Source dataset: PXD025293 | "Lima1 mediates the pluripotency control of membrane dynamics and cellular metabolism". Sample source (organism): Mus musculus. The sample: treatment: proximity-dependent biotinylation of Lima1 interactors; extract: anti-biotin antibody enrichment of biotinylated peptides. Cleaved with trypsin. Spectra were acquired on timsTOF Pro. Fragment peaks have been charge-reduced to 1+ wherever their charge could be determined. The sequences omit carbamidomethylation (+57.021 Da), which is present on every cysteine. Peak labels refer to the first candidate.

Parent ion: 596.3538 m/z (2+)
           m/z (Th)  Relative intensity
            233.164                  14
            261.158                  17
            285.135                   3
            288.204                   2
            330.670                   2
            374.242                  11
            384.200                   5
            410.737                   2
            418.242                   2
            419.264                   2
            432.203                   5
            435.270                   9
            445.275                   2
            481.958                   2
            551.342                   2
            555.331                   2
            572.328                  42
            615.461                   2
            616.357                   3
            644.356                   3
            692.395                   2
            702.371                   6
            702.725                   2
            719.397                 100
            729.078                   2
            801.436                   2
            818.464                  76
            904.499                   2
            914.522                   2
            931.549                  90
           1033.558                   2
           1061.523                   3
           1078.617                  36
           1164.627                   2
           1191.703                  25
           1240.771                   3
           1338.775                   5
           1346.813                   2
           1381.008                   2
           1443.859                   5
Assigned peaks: no ion series assigned
Peptide candidates: not identified
Measured neutral mass: 1190.693 Da